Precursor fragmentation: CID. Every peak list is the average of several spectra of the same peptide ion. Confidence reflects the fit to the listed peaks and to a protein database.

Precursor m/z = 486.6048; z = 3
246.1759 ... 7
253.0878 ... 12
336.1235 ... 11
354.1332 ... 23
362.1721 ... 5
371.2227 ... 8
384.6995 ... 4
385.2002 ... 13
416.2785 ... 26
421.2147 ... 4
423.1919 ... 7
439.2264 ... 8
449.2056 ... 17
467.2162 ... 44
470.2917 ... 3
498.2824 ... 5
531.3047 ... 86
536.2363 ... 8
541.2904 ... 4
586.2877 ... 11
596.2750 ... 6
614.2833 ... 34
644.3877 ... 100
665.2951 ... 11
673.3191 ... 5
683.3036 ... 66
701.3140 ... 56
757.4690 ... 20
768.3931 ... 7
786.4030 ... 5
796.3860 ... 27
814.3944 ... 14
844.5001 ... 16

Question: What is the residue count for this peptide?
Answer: It contains 13 residues.

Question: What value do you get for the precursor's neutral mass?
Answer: Result 1456.793 Da; calc: (m/z − 1.00728) × 3.

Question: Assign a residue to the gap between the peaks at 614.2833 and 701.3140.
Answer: Spacing 87.0307 -> serine (S), residue mass 87.0320.

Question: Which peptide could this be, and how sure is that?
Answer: DHTLFSLIDGLVK [99%]

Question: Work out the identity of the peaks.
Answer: [(246.1759, "y2"), (416.2785, "y4"), (531.3047, "y5"), (644.3877, "y6"), (757.4690, "y7"), (844.5001, "y8"), (253.0878, "b2"), (354.1332, "b3"), (467.2162, "b4"), (614.2833, "b5"), (701.3140, "b6"), (814.3944, "b7"), (336.1235, "b3-H2O"), (449.2056, "b4-H2O"), (596.2750, "b5-H2O"), (683.3036, "b6-H2O"), (796.3860, "b7-H2O"), (439.2264, "a4"), (586.2877, "a5"), (673.3191, "a6"), (786.4030, "a7"), (385.2002, "DGLV internal")]

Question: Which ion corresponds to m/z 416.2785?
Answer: The ion y4 gives the peak at m/z 416.2785; it corresponds to the last 4 residues (GLVK), charge 1+.

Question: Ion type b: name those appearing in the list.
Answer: b2, b3, b4, b5, b6 and b7.

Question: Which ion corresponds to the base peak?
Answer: The peak at m/z 644.3877 belongs to y6, i.e. the last 6 residues (IDGLVK), charge 1+.

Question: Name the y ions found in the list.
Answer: y2, y4, y5, y6, y7 and y8.